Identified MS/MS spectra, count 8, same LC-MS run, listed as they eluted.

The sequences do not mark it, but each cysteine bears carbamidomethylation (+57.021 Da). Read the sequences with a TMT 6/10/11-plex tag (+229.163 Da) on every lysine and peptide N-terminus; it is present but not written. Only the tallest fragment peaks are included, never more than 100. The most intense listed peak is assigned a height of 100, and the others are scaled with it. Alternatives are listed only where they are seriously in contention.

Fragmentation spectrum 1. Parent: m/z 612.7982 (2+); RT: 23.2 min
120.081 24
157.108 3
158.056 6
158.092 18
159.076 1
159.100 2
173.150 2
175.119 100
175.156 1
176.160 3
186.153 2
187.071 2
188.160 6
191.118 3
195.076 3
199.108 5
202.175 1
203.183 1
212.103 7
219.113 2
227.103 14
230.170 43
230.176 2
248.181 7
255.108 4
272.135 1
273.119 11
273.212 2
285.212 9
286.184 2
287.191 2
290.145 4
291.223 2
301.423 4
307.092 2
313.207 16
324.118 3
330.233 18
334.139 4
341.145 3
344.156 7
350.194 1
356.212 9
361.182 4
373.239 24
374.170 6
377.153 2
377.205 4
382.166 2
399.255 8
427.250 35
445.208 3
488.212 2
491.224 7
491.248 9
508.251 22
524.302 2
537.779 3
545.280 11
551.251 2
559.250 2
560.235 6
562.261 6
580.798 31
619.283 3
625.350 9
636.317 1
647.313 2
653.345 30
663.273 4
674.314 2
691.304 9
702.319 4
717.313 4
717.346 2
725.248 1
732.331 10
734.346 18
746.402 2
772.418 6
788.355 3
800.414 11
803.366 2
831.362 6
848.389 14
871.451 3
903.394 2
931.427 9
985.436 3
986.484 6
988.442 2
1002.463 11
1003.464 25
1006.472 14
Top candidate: M(+15.99)NPEFADR - 99%
Mods: oxidation on M1
Elemental formula: C49[13C]4H82N13[15N]O17S
Calculated mass: 1223.5808 Da
Measured neutral mass: 1223.582 Da
Annotated peaks: 120.081 -> imm(F); 157.108 -> y1-18; 158.092 -> y1-17; 175.119 -> y1; 230.170 -> tag ion; 272.135 -> y2-18; 273.119 -> y2-17; 290.145 -> y2; 334.139 -> internal FAD; 341.145 -> internal NPE; 344.156 -> y3-17; 361.182 -> y3; 374.170 -> internal PEF; 377.205 -> b1; 427.250 -> b2-64; 445.208 -> internal PEFA; 488.212 -> internal NPEF; 491.224 -> y4-17; 491.248 -> b2; 508.251 -> y4; 524.302 -> b3-64; 560.235 -> internal PEFAD; 580.798 -> precursor-64^2; 619.283 -> y5-18; 653.345 -> b4-64; 717.313 -> y6-17; 717.346 -> b4; 734.346 -> y6; 800.414 -> b5-64; 831.362 -> y7-17; 848.389 -> y7; 871.451 -> b6-64

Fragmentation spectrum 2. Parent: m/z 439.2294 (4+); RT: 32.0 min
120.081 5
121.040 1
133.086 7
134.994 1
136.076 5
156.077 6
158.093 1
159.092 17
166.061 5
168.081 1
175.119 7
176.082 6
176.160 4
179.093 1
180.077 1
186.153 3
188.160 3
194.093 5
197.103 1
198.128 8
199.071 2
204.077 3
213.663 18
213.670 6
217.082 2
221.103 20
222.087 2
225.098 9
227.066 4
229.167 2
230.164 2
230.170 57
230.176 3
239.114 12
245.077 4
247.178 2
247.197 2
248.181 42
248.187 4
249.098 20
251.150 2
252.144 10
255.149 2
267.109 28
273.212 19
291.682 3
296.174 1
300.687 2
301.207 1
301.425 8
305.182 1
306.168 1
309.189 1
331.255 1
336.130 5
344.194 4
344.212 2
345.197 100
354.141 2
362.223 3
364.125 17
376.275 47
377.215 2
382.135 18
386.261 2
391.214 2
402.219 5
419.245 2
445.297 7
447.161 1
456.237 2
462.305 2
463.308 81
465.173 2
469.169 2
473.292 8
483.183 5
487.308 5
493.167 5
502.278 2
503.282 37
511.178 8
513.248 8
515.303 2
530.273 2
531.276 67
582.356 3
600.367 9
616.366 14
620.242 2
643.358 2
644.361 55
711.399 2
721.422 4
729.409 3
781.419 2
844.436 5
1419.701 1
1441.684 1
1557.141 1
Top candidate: DWLHEDEHSK - 99%
Mods: only the fixed ones
Elemental formula: C72[13C]8H118N18[15N]2O24
Calculated mass: 1752.8837 Da
Measured neutral mass: 1752.888 Da
Annotated peaks: 159.092 -> imm(W); 197.103 -> internal HS-28; 217.082 -> internal ED-28; 225.098 -> internal HS; 227.066 -> internal ED-18; 230.170 -> tag ion; 239.114 -> internal HE-28; 245.077 -> internal ED; 249.098 -> internal HE-18; 251.150 -> internal LH; 267.109 -> internal HE; 291.682 -> y3-18^2; 300.687 -> y3^2; 336.130 -> internal EHS-18; 345.197 -> b1; 354.141 -> internal EHS; 364.125 -> internal HED-18; 376.275 -> y1; 382.135 -> internal HED; 391.214 -> b4^2; 445.297 -> y2-18; 463.308 -> y2; 469.169 -> internal DEHS; 503.282 -> a2; 511.178 -> internal HEDE; 513.248 -> b6^2; 531.276 -> b2; 582.356 -> y3-18; 600.367 -> y3; 616.366 -> a3; 644.361 -> b3; 711.399 -> y4-18; 729.409 -> y4; 781.419 -> b4; 844.436 -> y5

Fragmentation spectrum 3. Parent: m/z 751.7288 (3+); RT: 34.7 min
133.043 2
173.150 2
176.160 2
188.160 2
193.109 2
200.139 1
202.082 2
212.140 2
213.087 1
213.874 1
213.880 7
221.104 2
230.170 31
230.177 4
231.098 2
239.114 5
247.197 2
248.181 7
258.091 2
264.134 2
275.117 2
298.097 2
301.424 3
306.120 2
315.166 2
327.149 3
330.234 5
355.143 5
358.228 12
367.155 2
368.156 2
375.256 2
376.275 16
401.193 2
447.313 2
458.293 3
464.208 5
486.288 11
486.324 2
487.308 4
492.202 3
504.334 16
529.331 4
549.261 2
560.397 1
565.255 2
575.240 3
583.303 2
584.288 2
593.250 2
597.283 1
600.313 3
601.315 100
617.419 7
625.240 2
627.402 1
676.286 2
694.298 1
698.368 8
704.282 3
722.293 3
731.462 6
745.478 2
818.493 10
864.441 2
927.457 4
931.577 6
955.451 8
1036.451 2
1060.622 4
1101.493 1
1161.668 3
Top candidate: QQDPPCHTELSNIQK - 99%
Mods: only the fixed ones
Elemental formula: C90[13C]8H159N25[15N]2O31S
Calculated mass: 2252.1625 Da
Measured neutral mass: 2252.165 Da
Annotated peaks: 133.043 -> imm(C(cam)); 202.082 -> internal SN; 213.087 -> internal DP; 221.104 -> internal HT-18; 230.170 -> tag ion; 231.098 -> internal TE; 239.114 -> internal HT; 258.091 -> internal PC; 298.097 -> internal CH; 315.166 -> internal LSN; 330.234 -> a1; 355.143 -> internal PPC; 358.228 -> b1; 368.156 -> internal HTE; 376.275 -> y1; 458.293 -> a2; 486.288 -> b2; 486.324 -> y2-18; 487.308 -> y2-17; 492.202 -> internal PPCH; 504.334 -> y2; 583.303 -> b3-18; 584.288 -> b3-17; 593.250 -> internal PPCHT; 597.283 -> b8^2; 601.315 -> b3; 617.419 -> y3; 625.240 -> internal PCHTE; 698.368 -> b4; 722.293 -> internal PPCHTE; 731.462 -> y4; 818.493 -> y5; 927.457 -> a6; 931.577 -> y6; 955.451 -> b6; 1060.622 -> y7; 1161.668 -> y8

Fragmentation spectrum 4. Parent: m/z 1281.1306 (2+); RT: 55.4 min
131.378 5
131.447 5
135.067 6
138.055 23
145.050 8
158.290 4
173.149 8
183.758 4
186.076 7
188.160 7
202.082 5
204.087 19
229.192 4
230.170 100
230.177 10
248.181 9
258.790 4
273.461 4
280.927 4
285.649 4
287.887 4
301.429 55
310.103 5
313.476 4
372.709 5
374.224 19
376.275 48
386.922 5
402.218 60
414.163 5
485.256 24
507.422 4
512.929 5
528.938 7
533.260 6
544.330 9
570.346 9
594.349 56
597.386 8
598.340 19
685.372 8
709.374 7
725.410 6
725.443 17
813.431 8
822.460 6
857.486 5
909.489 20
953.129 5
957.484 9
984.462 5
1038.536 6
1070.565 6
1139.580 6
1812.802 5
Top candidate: GDM(+15.99)ISQSGLSNSTESLDSMK - 90%
Mods: oxidation on M3
Elemental formula: C98[13C]8H179N25[15N]2O41S2
Calculated mass: 2560.2402 Da
Measured neutral mass: 2560.247 Da
Annotated peaks: 230.170 -> tag ion; 374.224 -> a2; 376.275 -> y1; 402.218 -> b2; 485.256 -> b3-64; 594.349 -> y3; 598.340 -> b4-64; 685.372 -> b5-64; 709.374 -> y4; 813.431 -> b6-64; 822.460 -> y5; 909.489 -> y6; 957.484 -> b8-64; 1038.536 -> y7; 1070.565 -> b9-64; 1139.580 -> y8

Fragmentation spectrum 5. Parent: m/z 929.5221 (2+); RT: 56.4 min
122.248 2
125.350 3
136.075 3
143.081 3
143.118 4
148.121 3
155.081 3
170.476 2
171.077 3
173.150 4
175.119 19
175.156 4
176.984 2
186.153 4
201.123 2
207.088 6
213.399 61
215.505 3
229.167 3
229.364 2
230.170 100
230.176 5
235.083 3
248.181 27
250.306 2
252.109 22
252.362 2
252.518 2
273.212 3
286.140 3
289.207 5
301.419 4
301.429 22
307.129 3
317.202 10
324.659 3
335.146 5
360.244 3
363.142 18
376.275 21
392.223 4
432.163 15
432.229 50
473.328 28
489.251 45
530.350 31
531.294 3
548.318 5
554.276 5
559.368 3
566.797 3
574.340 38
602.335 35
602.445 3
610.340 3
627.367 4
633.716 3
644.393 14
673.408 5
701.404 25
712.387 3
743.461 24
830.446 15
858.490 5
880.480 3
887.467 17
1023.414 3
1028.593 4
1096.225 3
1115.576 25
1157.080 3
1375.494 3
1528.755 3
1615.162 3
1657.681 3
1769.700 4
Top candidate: SDGIVEGIDVNGPK - 99%
Mods: only the fixed ones
Elemental formula: C75[13C]8H138N18[15N]2O27
Calculated mass: 1857.0249 Da
Measured neutral mass: 1857.030 Da
Annotated peaks: 155.081 -> internal GP; 230.170 -> tag ion; 286.140 -> internal DGI; 289.207 -> a1; 317.202 -> b1; 376.275 -> y1; 432.229 -> b2; 473.328 -> y2; 489.251 -> b3; 530.350 -> y3; 574.340 -> a4; 602.335 -> b4; 627.367 -> y4-17; 644.393 -> y4; 673.408 -> a5; 701.404 -> b5; 743.461 -> y5; 830.446 -> b6; 858.490 -> y6; 887.467 -> b7; 1028.593 -> y8; 1115.576 -> b9

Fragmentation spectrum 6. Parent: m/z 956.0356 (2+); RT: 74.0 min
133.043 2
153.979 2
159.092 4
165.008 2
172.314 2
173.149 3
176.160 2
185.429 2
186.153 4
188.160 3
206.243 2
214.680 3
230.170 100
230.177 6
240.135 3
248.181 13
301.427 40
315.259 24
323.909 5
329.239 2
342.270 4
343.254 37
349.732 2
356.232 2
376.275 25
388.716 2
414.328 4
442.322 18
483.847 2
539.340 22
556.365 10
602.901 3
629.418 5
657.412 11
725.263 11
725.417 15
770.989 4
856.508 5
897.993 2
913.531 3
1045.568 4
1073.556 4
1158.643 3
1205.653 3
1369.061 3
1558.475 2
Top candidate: IVNTAQGCLWYK - 99%
Mods: only the fixed ones
Elemental formula: C82[13C]8H141N19[15N]2O22S
Calculated mass: 1910.0490 Da
Measured neutral mass: 1910.057 Da
Annotated peaks: 133.043 -> imm(C(cam)); 159.092 -> imm(W); 230.170 -> tag ion; 315.259 -> a1; 343.254 -> b1; 376.275 -> y1; 414.328 -> a2; 442.322 -> b2; 539.340 -> y2; 556.365 -> b3; 629.418 -> a4; 657.412 -> b4; 725.417 -> y3; 856.508 -> b6; 913.531 -> b7; 1045.568 -> a8; 1073.556 -> b8

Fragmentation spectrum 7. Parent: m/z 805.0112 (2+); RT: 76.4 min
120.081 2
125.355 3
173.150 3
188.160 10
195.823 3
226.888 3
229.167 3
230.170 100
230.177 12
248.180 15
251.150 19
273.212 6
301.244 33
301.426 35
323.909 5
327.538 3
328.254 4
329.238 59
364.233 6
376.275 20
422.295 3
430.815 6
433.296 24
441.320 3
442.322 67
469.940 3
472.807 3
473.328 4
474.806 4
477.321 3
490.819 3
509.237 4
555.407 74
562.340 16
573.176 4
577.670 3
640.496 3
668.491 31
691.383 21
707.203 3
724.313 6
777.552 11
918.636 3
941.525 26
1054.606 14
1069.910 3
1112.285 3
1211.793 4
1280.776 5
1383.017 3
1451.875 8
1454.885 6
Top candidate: VLLLHLEEGK - 99%
Mods: only the fixed ones
Elemental formula: C69[13C]8H131N15[15N]2O19
Calculated mass: 1608.0016 Da
Measured neutral mass: 1608.008 Da
Annotated peaks: 230.170 -> tag ion; 251.150 -> internal LH; 301.244 -> a1; 329.238 -> b1; 364.233 -> internal LLH; 376.275 -> y1; 433.296 -> y2; 442.322 -> b2; 477.321 -> internal LLLH; 509.237 -> internal HLEE; 555.407 -> b3; 562.340 -> y3; 640.496 -> a4; 668.491 -> b4; 691.383 -> y4; 918.636 -> b6; 941.525 -> y6; 1054.606 -> y7; 1280.776 -> y9

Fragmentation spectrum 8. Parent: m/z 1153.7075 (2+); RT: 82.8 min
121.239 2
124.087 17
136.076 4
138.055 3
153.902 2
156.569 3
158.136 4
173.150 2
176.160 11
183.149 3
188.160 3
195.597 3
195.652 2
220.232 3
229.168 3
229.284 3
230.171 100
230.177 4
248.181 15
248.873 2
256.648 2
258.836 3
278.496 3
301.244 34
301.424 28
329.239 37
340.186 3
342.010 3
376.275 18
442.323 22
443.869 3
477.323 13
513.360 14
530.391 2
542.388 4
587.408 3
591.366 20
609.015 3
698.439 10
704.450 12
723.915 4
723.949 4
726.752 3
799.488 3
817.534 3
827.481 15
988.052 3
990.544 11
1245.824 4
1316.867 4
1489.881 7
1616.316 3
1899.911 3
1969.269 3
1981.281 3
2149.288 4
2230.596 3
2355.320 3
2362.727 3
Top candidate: VLAGQEYAAKIINTK - 99%
Mods: only the fixed ones
Elemental formula: C97[13C]12H183N22[15N]3O28
Calculated mass: 2305.3978 Da
Measured neutral mass: 2305.400 Da
Annotated peaks: 136.076 -> imm(Y); 230.171 -> tag ion; 301.244 -> a1; 329.239 -> b1; 376.275 -> y1; 442.323 -> b2; 477.323 -> y2; 513.360 -> b3; 542.388 -> internal AKI; 591.366 -> y3; 698.439 -> b5; 704.450 -> y4; 799.488 -> a6; 817.534 -> y5; 827.481 -> b6; 990.544 -> b7; 1245.824 -> y7; 1316.867 -> y8; 1489.881 -> b10

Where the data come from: Organism: Mus musculus. Conditions of this sample: run type: fraction series; material: hippocampus; time: 12 months of age; extract: RIPA-insoluble fraction (8 M urea, 2% SDS); tmt mix: wild type and N40K transgenic; fraction: 32. Digestion enzyme: trypsin. Mass spectrometer Q Exactive HF, fragmentation HCD.